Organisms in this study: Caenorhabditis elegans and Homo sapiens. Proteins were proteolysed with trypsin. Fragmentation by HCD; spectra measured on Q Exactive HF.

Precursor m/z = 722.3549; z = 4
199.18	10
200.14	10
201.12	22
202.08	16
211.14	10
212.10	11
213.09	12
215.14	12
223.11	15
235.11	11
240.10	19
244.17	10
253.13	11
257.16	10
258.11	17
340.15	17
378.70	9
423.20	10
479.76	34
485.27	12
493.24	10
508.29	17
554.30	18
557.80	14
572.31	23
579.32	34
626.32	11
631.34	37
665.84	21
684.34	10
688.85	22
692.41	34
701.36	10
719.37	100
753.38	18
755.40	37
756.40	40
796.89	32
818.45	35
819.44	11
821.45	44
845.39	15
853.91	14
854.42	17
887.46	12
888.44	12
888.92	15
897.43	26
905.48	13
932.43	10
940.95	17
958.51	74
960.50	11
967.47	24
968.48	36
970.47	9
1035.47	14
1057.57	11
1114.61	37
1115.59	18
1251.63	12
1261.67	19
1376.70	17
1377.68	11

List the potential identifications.
KQEVSFVSTSSNSEDFGVHEIASFVR, probability 0.99

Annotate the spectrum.
internal SN 202.08, internal SF 235.11, internal QE-H2O 240.10, b2 257.16, internal QE 258.11, internal GVHE 423.20, y8++ 479.76, b4 485.27, y4 508.29, b5-H2O 554.30, y10++ 557.80, b5 572.31, y5 579.32, y11++ 631.34, y12++ 688.85, y6 692.41, b6-H2O 701.36, b6 719.37, y13++ 753.38, y14++ 796.89, b7 818.45, y7 821.45, y15-NH3++ 845.39, y15++ 853.91, y15++ iso1 854.42, b8-H2O 887.46, y16-NH3++ 888.92, y16++ 897.43, b8 905.48, y17-NH3++ 932.43, y17++ 940.95, y8 958.51, y10 1114.61, y11 1261.67, y12 1376.70

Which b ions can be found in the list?
b2, b4, b5, b6, b7 and b8.

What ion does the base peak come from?
The peak at m/z 719.37 is b6: the first 6 residues (KQEVSF), charge 1+.

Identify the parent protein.
ADP-ribosylation factor-related protein 1 (CELE_R186.3, Q22013, Caenorhabditis elegans), residues 214 to 239.